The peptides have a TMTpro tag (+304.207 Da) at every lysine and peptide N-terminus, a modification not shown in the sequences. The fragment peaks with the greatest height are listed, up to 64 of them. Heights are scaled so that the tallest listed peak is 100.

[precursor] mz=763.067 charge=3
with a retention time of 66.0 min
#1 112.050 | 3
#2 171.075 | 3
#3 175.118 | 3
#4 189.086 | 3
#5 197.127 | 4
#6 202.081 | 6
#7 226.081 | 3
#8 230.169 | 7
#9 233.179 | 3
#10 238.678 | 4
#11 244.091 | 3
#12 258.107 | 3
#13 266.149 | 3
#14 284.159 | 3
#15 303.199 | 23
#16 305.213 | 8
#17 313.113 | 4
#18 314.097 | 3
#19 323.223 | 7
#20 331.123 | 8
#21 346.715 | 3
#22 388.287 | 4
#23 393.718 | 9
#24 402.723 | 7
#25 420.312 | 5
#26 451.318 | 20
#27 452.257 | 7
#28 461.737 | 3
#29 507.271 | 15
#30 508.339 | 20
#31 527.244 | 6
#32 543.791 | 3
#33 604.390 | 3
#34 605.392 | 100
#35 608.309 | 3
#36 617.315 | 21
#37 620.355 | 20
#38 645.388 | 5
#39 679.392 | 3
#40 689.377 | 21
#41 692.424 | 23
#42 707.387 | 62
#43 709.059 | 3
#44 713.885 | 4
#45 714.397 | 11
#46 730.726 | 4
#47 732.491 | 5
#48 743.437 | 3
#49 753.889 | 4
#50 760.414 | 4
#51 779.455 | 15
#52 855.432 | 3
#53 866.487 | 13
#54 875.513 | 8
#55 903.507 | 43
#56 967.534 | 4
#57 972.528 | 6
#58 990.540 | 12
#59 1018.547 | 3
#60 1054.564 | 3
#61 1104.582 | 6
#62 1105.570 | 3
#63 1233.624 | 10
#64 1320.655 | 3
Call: SDISPVSNESTSSSPGK
P(correct): 99%
Lower-ranked matches: n/a
Chemical formula: C83[13C]14H161N21[15N]4O37
Intensity explained: 77%
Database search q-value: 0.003
Termini: one end was not made by the enzyme
Residues whose order the peaks leave open: S1-D2, P5-V6
Peak assignments:
- 451.318: y1
- 508.339: y2
- 605.392: y3
- 303.199: y3^2
- 692.424: y4
- 346.715: y4^2
- 779.455: y5
- 866.487: y6
- 967.534: y7
- 1054.564: y8
- 507.271: b2
- 620.355: b3
- 707.387: b4
- 903.507: b6
- 990.540: b7
- 1104.582: b8
- 1233.624: b9
- 1320.655: b10
- 689.377: b4-18
- 972.528: b7-18
- 679.392: a4
- 875.513: a6
- 171.075: internal ST-18
- 189.086: internal ST
- 197.127: internal PV
- 202.081: internal SN
- 226.081: internal NE-18
- 244.091: internal NE
- 266.149: internal SPV-18
- 284.159: internal SPV
- 313.113: internal SNE-18
- 331.123: internal SNE
- 527.244: internal PVSNE
- 305.213: whole tag

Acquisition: Recorded for this sample: fraction: 1. Proteolytic enzyme: trypsin. Tandem mass spectra were obtained by HCD.